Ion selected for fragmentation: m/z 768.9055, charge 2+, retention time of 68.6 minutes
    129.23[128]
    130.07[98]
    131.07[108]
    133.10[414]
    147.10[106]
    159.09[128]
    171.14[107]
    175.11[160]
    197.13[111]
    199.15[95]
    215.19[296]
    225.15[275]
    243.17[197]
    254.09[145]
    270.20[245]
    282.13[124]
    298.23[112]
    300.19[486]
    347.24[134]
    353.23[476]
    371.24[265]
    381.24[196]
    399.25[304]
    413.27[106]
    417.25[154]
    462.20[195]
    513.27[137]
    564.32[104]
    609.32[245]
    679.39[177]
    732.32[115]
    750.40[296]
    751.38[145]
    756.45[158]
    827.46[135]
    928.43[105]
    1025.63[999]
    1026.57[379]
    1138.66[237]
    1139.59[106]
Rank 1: ELGVIPTAFFDAEK (0.99)
Modified residues: none | Chemical formula: C72H109N15O22 | Mass error: +6.0 ppm | Matched intensity: 61% | Organism: Trypanosoma brucei | Neutral mass: 1535.796 Da | Residues the ladder does not order: E1-L2, A12-E13
Labelled peaks: 129.23 [y1-H2O] | 147.10 [y1] | 215.19 [a2] | 225.15 [b2-H2O] | 243.17 [b2] | 282.13 [b3-H2O] | 300.19 [b3] | 347.24 [y3] | 371.24 [a4] | 381.24 [b4-H2O] | 399.25 [b4] | 462.20 [y4] | 513.27 [y9 2+] | 609.32 [y5 or b6] | 756.45 [y6] | 827.46 [y7] | 928.43 [y8] | 1025.63 [y9] | 1026.57 [y9 iso1] | 1138.66 [y10] | 1139.59 [y10 iso1]

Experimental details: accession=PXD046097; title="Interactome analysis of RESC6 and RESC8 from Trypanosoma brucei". The material is from Trypanosoma brucei. Sample conditions: strain: procyclic form 29-13; material: mitochondrial extract; extract: streptavidin pulldown of biotinylated proteins; genotype: RESC8-TurboID, RESC14 RNAi. Proteins were subjected to digestion with trypsin. Peptides were fragmented with HCD and the spectra were recorded on Orbitrap Fusion Lumos. Fragment tolerance: 0.5 m/z.